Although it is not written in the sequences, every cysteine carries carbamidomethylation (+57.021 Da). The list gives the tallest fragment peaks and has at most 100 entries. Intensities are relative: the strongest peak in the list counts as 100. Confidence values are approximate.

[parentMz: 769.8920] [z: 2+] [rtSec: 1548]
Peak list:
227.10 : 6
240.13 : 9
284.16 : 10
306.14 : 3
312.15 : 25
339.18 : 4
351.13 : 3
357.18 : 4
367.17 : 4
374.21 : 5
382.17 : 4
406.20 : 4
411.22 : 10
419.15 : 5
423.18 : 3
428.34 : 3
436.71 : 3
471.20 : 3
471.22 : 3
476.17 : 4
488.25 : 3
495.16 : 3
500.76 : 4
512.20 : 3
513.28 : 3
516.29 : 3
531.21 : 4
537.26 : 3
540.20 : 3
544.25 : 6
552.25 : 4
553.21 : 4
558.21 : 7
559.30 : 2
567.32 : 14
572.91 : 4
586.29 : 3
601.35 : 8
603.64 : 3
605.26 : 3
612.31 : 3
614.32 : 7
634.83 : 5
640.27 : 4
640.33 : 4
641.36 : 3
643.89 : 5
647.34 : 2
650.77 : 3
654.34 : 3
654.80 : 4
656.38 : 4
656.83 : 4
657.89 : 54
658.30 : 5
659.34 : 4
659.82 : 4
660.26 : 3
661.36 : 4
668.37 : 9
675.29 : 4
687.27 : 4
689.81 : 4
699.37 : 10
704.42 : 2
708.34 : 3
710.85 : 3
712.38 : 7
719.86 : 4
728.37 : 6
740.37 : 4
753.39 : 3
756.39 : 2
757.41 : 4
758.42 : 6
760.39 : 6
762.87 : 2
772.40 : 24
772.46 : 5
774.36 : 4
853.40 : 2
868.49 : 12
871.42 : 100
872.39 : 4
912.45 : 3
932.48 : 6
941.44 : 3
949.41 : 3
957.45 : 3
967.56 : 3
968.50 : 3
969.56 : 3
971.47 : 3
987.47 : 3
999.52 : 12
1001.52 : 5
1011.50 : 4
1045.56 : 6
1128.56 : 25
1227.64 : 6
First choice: [+26.0157]-DGIVEKPEEAAAQR
Assignment confidence: low
Precursor neutral mass: 1537.769 Da
Peak labels: 284.16: a3; 312.15: b3; 374.21: y3; 411.22: b4; 516.29: y5; 614.32: y11++; 668.37: b6; 699.37: y13++; 774.36: y7; 853.40: y8-H2O; 871.42: y8; 999.52: y9; 1128.56: y10; 1227.64: y11

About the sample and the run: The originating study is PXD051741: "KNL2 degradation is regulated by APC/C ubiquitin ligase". The sample derives from Arabidopsis thaliana. Sample details: extract: IgG bead affinity purification, in-gel tryptic digest. Protease: trypsin. Tandem mass spectra were obtained on maXis.